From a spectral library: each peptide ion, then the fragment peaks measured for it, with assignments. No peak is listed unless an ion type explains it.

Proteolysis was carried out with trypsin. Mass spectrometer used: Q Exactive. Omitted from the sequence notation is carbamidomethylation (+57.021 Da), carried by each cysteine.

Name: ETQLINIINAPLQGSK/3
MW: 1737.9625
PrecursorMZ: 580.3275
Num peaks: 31
129.102 7 y1-H2O
200.139 13 internal IN-CO
213.087 5 b2-H2O
228.136 30 internal IN
230.113 6 internal TQ
242.148 7 internal QL
283.140 5 internal NAP
291.167 11 y3
315.184 10 y6²⁺
341.145 36 b3-H2O
341.218 13 internal LIN
359.155 14 b3
396.224 6 internal INAP
402.198 17 y4-NH3
419.224 15 y4
454.230 27 b4-H2O
472.241 22 b4
483.256 4 internal PLQGS
532.308 12 y5
567.313 12 b5-H2O
585.324 9 b5
611.349 7 y6-H2O
629.362 100 y6
681.351 9 b6-H2O
699.366 20 b6
700.402 25 y7
794.438 15 b7-H2O
797.416 16 y8-NH3
814.441 97 y8
910.502 8 y9-NH3
927.525 18 y9
Confidence: 0.99